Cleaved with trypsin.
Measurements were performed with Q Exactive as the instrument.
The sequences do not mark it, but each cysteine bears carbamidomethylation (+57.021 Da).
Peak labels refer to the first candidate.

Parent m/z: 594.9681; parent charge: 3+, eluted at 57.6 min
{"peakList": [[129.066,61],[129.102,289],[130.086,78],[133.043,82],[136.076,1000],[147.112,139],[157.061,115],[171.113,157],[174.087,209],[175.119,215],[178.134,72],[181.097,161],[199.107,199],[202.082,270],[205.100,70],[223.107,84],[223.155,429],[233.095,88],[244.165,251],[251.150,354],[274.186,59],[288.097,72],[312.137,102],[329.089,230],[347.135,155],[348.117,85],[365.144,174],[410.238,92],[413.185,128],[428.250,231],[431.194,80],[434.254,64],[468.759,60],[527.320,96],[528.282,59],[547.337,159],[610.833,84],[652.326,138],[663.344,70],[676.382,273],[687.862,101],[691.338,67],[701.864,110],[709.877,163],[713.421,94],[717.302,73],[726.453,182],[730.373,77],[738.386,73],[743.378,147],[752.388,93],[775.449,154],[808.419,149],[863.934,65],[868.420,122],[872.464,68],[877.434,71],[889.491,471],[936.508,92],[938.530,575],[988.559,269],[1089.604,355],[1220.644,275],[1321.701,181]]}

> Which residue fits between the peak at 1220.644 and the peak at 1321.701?
The separation is 101.057, consistent with threonine (T) at residue mass 101.048.

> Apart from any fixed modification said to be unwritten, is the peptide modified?
No, nothing to report.

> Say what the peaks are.
- 175.119: y1
- 434.254: y3
- 547.337: y4
- 676.382: y5
- 775.449: y6
- 889.491: y7
- 988.559: y8
- 1089.604: y9
- 1220.644: y10
- 610.833: y10 2+
- 1321.701: y11
- 709.877: y12 2+
- 202.082: b2
- 365.144: b3
- 872.464: y7-NH3
- 347.135: b3-H2O
- 348.117: b3-NH3
- 174.087: a2
- 171.113: int. PT-CO
- 181.097: int. PT-H2O
- 199.107: int. PT
- 205.100: int. TM-CO
- 233.095: int. TM
- 431.194: int. PTMT
- 136.076: immonium Y

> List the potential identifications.
NSYPTMTVNVELMKR (prob. 99%)

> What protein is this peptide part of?
Glucosylceramidase (DPMN_085471, A0A9D4BLY6), residues 234 to 248.

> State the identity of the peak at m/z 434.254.
The ion y3 gives the peak at m/z 434.254; it corresponds to the last 3 residues (MKR), charge 1+.

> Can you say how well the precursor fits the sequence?
The deviation from the calculated m/z of 594.9674 is +1.1 ppm.